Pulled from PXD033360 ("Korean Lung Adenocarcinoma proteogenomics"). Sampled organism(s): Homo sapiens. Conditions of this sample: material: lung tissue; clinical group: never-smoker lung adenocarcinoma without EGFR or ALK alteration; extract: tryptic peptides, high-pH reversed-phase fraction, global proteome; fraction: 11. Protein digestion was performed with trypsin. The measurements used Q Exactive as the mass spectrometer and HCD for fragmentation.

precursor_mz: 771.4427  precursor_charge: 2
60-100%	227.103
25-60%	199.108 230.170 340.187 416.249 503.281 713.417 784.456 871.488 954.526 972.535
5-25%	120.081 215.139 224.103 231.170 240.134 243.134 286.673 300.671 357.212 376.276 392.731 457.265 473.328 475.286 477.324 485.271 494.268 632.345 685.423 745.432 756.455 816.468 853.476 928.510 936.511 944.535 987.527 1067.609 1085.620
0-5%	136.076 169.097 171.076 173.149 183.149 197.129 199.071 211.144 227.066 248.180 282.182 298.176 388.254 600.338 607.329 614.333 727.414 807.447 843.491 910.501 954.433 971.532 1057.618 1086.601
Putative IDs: {"(+229.16)-WSPIASTLPELV": "high, 99%"}
Formula: C70[13C]4H117N14[15N]O20
Monoisotopic mass: 1540.8704 Da
Mass error: +0.3 ppm
Matched intensity: 73%
Bonds covered: 9 of 11
Observed mass: 1540.871 Da
Specificity: one end was not made by the enzyme
Fragment assignments: 231.170 -> y2 | 457.265 -> y4 | 416.249 -> b1 | 503.281 -> b2 | 600.338 -> b3 | 713.417 -> b4 | 784.456 -> b5 | 871.488 -> b6 | 972.535 -> b7 | 1085.620 -> b8 | 485.271 -> b2-H2O | 853.476 -> b6-H2O | 954.526 -> b7-H2O | 1067.609 -> b8-H2O | 388.254 -> a1 | 475.286 -> a2 | 685.423 -> a4 | 756.455 -> a5 | 843.491 -> a6 | 944.535 -> a7 | 1057.618 -> a8 | 183.149 -> internal-PI-CO | 197.129 -> internal-TL-H2O | 199.108 -> internal-PE-CO | 211.144 -> internal-PI | 215.139 -> internal-TL | 227.103 -> internal-PE | 243.134 -> internal-EL | 282.182 -> internal-PIA | 298.176 -> internal-SPI | 340.187 -> internal-LPE | 230.170 -> whole tag